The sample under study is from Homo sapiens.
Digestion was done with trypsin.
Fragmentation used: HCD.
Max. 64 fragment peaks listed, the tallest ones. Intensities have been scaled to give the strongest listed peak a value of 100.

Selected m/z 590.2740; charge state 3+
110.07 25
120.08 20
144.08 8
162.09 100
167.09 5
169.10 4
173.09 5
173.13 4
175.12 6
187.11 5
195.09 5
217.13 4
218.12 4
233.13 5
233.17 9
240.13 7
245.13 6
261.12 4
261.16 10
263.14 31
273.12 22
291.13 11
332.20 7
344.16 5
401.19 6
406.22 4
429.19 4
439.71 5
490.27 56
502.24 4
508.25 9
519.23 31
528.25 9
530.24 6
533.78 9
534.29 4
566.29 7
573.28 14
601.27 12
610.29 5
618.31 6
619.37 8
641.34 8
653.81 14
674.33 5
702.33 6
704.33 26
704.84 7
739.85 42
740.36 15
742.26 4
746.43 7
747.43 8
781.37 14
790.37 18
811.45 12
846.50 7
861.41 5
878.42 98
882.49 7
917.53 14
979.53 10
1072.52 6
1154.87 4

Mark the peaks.
ion	m/z
y1 +R	175.12
y4 +PSC[Carbamidomethyl]	519.23
y5 +V	618.31
y6 +Y	781.37
y7 +P	878.42
y7²⁺	439.71
y8²⁺ +H	508.25
y9 +G	1072.52
y10²⁺ +F	610.29
y11²⁺ +S	653.81
y12²⁺ +T	704.33
y13²⁺ +A	739.85
y14²⁺ +T	790.37
b2 +[Acetyl]-FT	291.13
b12²⁺	674.33
y5-NH3	601.27
b2-H2O	273.12
b3-H2O	344.16
a1	162.09
a2	263.14
internal GH-CO	167.09
internal TA	173.09
internal GH	195.09
internal PY-CO	233.13
internal PY	261.12
internal SFGH	429.19
imm. H	110.07
imm. F	120.08

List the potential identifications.
[Acetyl]-FTATSFGHPYVPSC[Carbamidomethyl]R, almost certain, 99%

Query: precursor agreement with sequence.
The calculated value is m/z 590.2752, and the resulting error is -2.1 ppm.

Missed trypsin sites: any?
None.